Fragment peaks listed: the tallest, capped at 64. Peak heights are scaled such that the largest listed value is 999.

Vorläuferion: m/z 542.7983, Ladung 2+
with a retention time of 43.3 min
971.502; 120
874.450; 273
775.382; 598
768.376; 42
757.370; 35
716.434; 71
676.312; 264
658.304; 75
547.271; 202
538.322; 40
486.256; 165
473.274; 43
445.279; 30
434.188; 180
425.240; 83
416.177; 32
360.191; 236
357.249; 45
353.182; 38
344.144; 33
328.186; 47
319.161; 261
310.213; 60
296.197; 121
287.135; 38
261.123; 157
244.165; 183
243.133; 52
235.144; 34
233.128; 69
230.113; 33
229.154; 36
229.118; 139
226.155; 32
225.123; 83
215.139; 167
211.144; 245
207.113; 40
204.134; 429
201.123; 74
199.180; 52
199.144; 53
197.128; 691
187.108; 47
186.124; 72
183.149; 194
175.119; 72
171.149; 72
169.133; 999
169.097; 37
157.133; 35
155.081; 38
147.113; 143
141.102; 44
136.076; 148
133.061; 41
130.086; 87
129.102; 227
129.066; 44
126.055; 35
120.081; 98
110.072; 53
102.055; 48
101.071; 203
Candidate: IPVVELDDGK
How sure: 0.99
Chemical formula: C48H81N11O17 | Monoisotopic mass: 1083.5812 Da | Backbone bonds with an ion: 9 of 9 | Source protein: Probable glutathione S-transferase (Synpcc7942_2139, Q31LA0) | Residues: 53-62 | Observed mass: 1083.582 Da | Order not shown by the fragments: none
Peak identities: 102.055 [Imm-E], 129.102 [y1-H2O], 130.086 [y1-NH3], 147.113 [y1], 169.133 [int. PV-CO], 171.149 [int. VV-CO], 183.149 [a2], 186.124 [y2-H2O], 187.108 [y2-NH3], 197.128 [int. PV], 199.144 [int. VV], 201.123 [int. VE-CO], 204.134 [y2], 211.144 [b2], 215.139 [int. EL-CO], 225.123 [int. EL-H2O], 229.118 [int. VE], 243.133 [int. EL], 296.197 [int. PVV], 310.213 [b3], 319.161 [y3], 328.186 [int. VVE], 344.144 [int. LDD], 416.177 [y4-H2O], 425.240 [int. PVVE], 434.188 [y4], 486.256 [y9++], 538.322 [b5], 547.271 [y5], 658.304 [y6-H2O], 676.312 [y6], 757.370 [y7-H2O], 775.382 [y7], 874.450 [y8], 971.502 [y9]

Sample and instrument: Sample organism: Synechococcus elongatus PCC 7942 = FACHB-805. Conditions of this sample: strain: PCC 7942; material: isolated thylakoid membranes; genotype: wild type; medium: BG11; treatment: growth light (40 µmol photons m-2 s-1); time: 14 days. The digestion used trypsin. Instrument | Q Exactive.